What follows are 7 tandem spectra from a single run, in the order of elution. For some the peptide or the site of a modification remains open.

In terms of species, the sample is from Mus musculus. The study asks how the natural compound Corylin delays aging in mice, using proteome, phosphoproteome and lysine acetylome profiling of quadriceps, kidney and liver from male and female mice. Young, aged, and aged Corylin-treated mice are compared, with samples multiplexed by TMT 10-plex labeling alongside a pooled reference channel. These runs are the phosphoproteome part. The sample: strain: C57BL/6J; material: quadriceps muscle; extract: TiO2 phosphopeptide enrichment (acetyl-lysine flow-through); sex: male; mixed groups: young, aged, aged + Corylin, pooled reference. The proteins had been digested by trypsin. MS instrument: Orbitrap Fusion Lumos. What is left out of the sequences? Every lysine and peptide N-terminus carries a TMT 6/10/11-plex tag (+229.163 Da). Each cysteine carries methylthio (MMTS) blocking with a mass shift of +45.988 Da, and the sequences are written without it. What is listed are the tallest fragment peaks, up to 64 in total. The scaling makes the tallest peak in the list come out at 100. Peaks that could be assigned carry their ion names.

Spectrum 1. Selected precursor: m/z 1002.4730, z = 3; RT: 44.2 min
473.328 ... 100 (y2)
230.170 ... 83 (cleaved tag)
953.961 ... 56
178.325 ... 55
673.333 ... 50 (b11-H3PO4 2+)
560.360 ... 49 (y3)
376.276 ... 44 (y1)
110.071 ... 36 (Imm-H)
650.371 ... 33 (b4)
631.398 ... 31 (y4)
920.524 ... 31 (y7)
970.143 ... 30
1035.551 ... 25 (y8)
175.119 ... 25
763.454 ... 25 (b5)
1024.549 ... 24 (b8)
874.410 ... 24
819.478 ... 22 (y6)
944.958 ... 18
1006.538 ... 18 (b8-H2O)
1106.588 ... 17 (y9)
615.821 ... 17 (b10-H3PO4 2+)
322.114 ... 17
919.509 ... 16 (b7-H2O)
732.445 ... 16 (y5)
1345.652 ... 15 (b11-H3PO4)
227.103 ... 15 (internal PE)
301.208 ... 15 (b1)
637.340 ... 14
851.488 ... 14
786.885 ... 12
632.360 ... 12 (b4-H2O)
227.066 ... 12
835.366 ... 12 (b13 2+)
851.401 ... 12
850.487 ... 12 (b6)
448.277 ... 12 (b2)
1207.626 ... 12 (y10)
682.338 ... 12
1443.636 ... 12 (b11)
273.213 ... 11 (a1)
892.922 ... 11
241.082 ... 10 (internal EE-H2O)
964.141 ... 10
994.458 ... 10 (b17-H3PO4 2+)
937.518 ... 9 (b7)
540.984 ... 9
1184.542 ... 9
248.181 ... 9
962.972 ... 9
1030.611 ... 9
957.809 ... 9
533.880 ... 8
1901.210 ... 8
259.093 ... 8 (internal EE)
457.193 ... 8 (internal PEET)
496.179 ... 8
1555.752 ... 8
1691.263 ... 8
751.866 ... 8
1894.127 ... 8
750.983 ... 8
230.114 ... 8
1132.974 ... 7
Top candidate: AFTTISSSHS[Phospho]DPEETADTSTASPK
Confidence: 0.95
Other possibilities: -
Modifications: phosphorylation on S10
Molecular formula: C118[13C]8H200N29[15N]2O51P
Theoretical neutral mass: 3004.3956 Da

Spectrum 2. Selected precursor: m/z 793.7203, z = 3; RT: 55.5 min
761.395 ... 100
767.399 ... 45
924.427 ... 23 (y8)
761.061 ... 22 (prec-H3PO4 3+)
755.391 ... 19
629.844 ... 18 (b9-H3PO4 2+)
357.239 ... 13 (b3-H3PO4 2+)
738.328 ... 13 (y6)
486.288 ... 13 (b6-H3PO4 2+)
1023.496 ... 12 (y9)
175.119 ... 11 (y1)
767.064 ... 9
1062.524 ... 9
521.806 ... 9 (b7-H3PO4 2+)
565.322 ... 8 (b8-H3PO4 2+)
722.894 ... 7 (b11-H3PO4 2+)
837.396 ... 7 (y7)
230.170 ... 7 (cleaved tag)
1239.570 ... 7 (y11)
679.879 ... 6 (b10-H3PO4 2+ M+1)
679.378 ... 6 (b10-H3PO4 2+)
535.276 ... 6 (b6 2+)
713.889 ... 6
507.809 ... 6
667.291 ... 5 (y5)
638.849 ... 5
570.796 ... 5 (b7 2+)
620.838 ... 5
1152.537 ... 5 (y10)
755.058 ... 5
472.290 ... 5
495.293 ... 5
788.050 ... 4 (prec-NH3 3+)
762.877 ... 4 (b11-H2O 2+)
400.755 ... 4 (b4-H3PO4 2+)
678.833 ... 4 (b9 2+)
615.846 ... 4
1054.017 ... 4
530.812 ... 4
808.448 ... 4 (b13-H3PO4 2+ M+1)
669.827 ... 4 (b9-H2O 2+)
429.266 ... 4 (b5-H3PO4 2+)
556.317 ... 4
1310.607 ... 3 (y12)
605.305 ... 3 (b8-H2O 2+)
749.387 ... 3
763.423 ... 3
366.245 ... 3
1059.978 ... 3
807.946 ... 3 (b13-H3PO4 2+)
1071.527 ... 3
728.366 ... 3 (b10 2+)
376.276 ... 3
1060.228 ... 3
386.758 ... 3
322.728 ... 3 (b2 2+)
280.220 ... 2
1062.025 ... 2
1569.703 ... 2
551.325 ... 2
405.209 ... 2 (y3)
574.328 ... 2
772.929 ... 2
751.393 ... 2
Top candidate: KGS[Phospho]SGNASEVSVACLTER
Confidence: 0.60
Other possibilities: KGSS[Phospho]GNASEVSVACLTER (prob. 0.35)

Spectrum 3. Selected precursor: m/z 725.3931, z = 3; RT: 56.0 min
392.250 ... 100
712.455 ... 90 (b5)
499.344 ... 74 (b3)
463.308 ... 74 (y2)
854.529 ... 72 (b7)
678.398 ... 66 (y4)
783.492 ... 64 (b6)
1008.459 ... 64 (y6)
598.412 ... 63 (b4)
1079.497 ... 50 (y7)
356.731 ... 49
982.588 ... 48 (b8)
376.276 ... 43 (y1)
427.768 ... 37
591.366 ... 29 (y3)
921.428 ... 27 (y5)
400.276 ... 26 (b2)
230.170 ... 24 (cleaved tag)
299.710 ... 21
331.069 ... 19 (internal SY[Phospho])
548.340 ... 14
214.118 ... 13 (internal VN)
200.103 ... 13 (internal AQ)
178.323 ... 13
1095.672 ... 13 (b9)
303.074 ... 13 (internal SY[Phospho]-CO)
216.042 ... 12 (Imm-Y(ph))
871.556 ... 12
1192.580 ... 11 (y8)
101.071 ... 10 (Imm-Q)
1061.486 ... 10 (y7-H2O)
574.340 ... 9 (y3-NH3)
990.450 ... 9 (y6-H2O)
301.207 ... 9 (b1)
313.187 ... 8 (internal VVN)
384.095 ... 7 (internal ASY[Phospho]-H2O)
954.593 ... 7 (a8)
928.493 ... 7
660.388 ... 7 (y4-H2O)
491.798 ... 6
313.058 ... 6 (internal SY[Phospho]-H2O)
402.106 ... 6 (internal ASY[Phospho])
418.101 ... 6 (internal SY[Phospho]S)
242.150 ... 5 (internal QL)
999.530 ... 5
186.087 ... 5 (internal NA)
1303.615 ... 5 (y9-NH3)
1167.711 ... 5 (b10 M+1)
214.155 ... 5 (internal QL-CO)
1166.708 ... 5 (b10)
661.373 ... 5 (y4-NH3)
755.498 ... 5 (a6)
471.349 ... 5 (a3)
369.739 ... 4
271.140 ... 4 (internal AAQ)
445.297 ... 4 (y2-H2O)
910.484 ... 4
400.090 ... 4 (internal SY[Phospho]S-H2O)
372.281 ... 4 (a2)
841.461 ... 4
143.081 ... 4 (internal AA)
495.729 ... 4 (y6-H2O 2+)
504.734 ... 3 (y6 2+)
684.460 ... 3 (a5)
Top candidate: AVVVNAAQLASY[Phospho]SQSK
Confidence: 0.99
Other possibilities: -
Modifications: phosphorylation on Y12
Molecular formula: C87[13C]8H159N22[15N]2O31P
Theoretical neutral mass: 2173.1550 Da

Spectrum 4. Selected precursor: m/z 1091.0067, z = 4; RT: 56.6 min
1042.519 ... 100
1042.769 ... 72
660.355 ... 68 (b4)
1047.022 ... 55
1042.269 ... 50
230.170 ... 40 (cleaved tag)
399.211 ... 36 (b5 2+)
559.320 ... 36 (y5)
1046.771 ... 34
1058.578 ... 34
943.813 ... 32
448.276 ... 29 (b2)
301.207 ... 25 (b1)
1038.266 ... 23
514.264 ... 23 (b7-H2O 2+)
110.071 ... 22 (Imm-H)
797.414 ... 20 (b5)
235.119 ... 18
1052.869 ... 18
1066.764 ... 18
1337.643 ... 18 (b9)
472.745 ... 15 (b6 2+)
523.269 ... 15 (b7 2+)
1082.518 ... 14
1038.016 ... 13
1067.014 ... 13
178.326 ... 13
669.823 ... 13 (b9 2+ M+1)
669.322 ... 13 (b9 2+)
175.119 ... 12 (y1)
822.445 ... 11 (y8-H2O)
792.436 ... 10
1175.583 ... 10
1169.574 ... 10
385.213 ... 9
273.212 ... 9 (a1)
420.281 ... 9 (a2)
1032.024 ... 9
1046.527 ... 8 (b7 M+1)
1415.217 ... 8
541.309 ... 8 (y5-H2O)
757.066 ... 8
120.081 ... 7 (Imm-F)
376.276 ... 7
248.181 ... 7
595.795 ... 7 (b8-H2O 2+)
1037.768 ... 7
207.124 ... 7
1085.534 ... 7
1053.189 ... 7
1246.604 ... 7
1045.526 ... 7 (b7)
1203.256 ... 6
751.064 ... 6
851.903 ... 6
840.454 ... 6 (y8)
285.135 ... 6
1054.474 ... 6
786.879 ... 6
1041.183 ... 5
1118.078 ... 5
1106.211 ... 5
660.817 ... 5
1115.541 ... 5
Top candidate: AFPDHFTYEPHEVDATQGY[Phospho]RY[Phospho]PRPASVPPSPSLSR
Confidence: 0.15
Other possibilities: AFPDHFTYEPHEVDATQGY[Phospho]RYPRPASVPPS[Phospho]PSLSR (prob. 0.10); AFPDHFTYEPHEVDATQGYRY[Phospho]PRPASVPPS[Phospho]PSLSR (prob. 0.10); AFPDHFTYEPHEVDATQGY[Phospho]RYPRPAS[Phospho]VPPSPSLSR (prob. 0.10); other (prob. 0.55)

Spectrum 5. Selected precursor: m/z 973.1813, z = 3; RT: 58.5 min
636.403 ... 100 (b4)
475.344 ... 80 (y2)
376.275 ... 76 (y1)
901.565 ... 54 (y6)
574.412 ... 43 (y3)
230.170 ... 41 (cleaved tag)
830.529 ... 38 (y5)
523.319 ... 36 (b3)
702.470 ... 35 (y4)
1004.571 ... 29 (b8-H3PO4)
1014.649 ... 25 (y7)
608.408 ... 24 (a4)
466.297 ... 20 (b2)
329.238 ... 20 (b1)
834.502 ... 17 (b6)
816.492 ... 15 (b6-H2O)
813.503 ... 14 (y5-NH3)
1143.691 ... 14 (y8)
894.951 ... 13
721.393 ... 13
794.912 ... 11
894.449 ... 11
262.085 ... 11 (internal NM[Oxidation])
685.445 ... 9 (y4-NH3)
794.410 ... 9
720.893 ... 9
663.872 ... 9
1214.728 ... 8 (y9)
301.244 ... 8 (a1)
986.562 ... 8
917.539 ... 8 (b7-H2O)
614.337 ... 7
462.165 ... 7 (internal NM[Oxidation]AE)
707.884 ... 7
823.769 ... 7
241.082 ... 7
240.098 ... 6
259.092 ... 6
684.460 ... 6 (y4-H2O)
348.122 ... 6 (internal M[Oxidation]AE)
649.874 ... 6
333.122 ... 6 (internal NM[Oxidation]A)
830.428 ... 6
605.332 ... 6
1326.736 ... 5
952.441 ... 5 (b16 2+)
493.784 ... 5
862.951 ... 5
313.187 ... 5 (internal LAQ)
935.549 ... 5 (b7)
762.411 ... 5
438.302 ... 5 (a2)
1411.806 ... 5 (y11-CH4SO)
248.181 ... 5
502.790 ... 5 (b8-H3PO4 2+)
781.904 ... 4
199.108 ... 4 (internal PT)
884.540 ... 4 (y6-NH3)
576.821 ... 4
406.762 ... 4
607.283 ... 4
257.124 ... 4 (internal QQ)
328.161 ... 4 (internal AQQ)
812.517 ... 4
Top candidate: VHGLPTTS[Phospho]PSGVNM[Oxidation]AELAQQVVK
Confidence: 0.95
Other possibilities: -
Modifications: phosphorylation on S8 and oxidation on M14
Molecular formula: C118[13C]8H212N31[15N]2O41PS
Theoretical neutral mass: 2916.5186 Da

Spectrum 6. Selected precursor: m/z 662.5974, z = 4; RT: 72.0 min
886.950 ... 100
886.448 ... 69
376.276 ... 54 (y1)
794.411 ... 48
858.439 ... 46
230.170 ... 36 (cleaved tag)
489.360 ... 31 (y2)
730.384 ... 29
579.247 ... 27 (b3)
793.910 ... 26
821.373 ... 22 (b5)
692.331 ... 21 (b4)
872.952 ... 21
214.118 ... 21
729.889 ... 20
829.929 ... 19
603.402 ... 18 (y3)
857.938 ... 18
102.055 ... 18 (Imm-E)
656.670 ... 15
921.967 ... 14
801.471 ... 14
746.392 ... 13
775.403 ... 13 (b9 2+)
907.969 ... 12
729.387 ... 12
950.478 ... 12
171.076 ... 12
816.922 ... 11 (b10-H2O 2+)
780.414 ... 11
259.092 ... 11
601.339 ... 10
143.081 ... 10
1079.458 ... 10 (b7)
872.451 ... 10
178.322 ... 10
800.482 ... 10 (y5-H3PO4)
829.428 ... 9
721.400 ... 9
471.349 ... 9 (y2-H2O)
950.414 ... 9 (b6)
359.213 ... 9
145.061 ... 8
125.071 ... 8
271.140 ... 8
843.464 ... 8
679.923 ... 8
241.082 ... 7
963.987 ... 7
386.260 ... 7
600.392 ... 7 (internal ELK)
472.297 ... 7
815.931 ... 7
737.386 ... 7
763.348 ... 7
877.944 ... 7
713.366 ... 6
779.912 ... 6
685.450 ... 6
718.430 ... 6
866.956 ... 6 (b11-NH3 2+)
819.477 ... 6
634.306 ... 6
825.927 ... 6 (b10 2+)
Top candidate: CAELEEELKTVT[Phospho]NNLK
Confidence: 0.90
Other possibilities: CAELEEELKT[Phospho]VTNNLK (prob. 0.05)
Modifications: phosphorylation on T12
Molecular formula: C102[13C]12H195N23[15N]3O38PS2
Theoretical neutral mass: 2646.3618 Da

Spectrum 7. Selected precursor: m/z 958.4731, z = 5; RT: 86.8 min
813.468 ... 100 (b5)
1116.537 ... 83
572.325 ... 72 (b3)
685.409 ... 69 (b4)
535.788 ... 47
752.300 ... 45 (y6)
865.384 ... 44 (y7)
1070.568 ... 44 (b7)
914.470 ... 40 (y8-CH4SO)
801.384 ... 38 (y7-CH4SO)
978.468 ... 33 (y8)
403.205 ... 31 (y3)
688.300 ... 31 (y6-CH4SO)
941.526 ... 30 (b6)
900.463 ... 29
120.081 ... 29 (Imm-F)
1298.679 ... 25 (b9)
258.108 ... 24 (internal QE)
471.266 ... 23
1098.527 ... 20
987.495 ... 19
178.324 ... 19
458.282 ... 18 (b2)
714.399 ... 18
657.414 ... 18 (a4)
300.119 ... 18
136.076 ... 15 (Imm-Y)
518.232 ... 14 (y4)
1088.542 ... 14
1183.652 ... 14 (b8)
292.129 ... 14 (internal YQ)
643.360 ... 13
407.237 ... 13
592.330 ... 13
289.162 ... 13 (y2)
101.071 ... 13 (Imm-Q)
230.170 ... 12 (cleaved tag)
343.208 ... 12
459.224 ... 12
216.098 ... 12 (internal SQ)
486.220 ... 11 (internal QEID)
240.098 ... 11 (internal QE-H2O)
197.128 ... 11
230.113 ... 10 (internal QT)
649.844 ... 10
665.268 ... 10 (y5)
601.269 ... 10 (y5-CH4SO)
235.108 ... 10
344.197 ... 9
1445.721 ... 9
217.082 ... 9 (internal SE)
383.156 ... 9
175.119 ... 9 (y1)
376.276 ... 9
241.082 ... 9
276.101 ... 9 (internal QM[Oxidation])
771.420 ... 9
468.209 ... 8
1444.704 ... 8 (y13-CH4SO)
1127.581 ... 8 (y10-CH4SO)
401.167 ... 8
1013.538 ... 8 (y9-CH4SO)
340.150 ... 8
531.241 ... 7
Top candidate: LDNLQQEIDFLTALYQAELSQM[Oxidation]QTQISETNVILSM[Oxidation]DNNR
Confidence: 0.90
Other possibilities: -
Modifications: oxidation on M22 and oxidation on M35
Molecular formula: C201[13C]4H332N53[15N]O73S2
Theoretical neutral mass: 4787.3473 Da